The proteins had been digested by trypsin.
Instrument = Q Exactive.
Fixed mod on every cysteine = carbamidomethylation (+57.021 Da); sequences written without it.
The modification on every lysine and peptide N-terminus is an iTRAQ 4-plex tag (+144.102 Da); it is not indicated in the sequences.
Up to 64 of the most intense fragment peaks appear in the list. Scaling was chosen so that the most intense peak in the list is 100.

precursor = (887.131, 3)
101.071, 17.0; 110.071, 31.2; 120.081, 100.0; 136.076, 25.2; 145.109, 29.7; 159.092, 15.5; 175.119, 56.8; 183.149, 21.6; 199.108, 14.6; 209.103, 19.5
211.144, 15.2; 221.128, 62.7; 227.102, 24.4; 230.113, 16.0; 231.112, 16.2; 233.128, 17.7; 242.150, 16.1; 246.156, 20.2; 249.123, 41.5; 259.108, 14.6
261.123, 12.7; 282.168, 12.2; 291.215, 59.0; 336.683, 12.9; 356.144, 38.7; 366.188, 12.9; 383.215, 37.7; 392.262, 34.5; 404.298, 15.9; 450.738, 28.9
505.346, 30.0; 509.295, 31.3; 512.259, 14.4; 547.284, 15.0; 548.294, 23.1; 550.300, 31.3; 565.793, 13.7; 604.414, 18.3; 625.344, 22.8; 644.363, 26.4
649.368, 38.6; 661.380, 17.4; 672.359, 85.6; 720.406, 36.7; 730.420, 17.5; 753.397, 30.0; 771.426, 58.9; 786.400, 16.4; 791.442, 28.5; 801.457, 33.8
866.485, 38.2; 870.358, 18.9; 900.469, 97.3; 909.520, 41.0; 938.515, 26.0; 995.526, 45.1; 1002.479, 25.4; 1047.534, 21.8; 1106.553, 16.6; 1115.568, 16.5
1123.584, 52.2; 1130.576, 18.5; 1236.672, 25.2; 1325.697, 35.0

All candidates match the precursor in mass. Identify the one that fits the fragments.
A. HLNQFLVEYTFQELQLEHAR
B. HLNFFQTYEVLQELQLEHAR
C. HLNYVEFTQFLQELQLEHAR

Answer: C

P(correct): 0.99
Annotation: imm Q (101.071), imm H (110.071), imm F (120.081), imm Y (136.076), intact tag (145.109), y1 (175.119), internal HA (209.103), internal FT-CO (221.128), internal TQ (230.113), internal FT-H2O (231.112), internal LQ (242.150), y2 (246.156), internal FT (249.123), b1 (282.168), b4 2+ (336.683), y3-NH3 (366.188), y3 (383.215), b6 2+ (450.738), b3 (509.295), y4 (512.259), b8-H2O 2+ (565.793), y5 (625.344), a4 (644.363), b4 (672.359), y6 (753.397), b5 (771.426), y7 (866.485), b6 (900.469), y8 (995.526), b7 (1047.534), y9-NH3 (1106.553), y9 (1123.584), b8-H2O (1130.576), y10 (1236.672)